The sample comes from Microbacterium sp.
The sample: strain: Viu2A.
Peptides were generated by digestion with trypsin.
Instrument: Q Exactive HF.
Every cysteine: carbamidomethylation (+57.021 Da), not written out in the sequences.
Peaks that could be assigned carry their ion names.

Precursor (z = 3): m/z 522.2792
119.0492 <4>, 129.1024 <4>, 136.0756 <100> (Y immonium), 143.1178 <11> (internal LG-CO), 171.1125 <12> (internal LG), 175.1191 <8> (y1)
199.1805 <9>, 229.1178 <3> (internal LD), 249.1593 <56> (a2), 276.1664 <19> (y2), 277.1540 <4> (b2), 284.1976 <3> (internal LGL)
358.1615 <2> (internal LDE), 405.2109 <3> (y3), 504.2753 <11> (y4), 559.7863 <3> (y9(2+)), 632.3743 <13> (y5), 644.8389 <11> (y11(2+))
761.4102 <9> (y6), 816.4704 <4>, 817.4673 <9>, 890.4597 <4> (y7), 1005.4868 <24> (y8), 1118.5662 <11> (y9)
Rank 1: YLGLLDEEKVETR
Est. probability: 99%
PTMs: none
Intensity explained: 91%
Cleavages seen: 10 of 12
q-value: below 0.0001
Source protein: Type I restriction enzyme HsdR N-terminal domain-containing protein (PWF71_01115, A0AAJ5VBS8)
Position in protein: 324-336
Observed mass: 1563.816 Da
Order not shown by the fragments: Y1-L2, G3-L4